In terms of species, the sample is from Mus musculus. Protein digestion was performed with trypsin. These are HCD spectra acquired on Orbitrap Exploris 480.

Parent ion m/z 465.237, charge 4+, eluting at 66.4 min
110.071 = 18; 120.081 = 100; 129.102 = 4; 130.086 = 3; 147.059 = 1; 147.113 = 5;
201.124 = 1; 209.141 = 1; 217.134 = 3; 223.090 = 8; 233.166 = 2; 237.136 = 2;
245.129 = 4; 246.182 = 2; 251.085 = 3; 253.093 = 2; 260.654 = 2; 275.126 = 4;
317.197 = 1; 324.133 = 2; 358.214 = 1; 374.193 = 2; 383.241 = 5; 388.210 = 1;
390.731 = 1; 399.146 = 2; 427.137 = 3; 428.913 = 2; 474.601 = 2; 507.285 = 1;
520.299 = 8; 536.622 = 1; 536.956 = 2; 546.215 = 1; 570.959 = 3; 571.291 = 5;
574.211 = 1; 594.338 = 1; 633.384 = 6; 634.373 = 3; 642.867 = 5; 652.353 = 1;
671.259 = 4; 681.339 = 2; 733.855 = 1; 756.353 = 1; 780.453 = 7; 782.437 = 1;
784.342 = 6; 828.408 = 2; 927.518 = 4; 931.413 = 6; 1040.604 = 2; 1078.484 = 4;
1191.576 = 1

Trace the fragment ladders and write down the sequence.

Neutral mass 1856.919 Da (precursor m/z 465.237, 4+).

y ions in order from the C-terminus, measured from water plus a proton (19.018):
y1 147.113: +128.095 = K
y2 246.182: +99.069 = V
y3 383.241: +137.059 = H
y4 520.299: +137.058 = H
y5 633.384: +113.085 = L/I
y6 780.453: +147.069 = F
y7 927.518: +147.065 = F
y8 1040.604: +113.086 = L/I
Final y -> MH+: 817.32 = an open gap

b series, N-terminal end first, starting from the mass of a proton (1.007):
b2 251.085: +250.078 = possibly S + Y
b? 574.211: +323.126 = possibly H + W
b? 671.259: +97.048 = P
b? 931.413: +260.154 = possibly F + L/I
b? 1078.484: +147.071 = F

Joining the ladders at b 671.259 and y 1040.604: 147.07 = F

Putting the steps together: [gap 250.078][gap 323.126]PFLFFLHHVK. This is not a full sequence. Mass does not tell L from I, so L stands for either.

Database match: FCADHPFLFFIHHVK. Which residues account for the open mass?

- FC: calculated 250.078, observed 250.078
- ADH: calculated 323.123, observed 323.126
The whole peptide comes to 1856.918 Da, against 1856.919 measured.

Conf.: confident
Peak annotations:
* 120.081 = immonium F
* 110.071 = immonium H
* 520.299 = y4
* 223.090 = a2
* 780.453 = y6
* 633.384 = y5
* 931.413 = b8
* 383.241 = y3
* 147.113 = y1
* 642.867 = y10++
* 571.291 = y14+++ isotope
* 129.102 = y1-H2O
* 275.126 = int. HH
* 671.259 = b6
* 927.518 = y7
* 245.129 = int. PF
* 1078.484 = b9
* 570.959 = y14+++
* 130.086 = y1-NH3
* 217.134 = int. PF-CO
* 427.137 = int. CADH
* 251.085 = b2
* 237.136 = int. HV
* 324.133 = int. ADH
* 253.093 = int. DH
* 536.956 = y13+++ isotope
* 260.654 = y4++
* 1040.604 = y8
* 428.913 = y10+++
* 474.601 = y11+++
* 246.182 = y2
* 374.193 = int. HHV
* 546.215 = a5
* 390.731 = y6++
* 594.338 = y9++
* 317.197 = y5++
* 358.214 = int. PFL
* 209.141 = int. HV-CO
* 536.622 = y13+++
* 388.210 = int. IHH
* 574.211 = b5
* 652.353 = int. PFLFF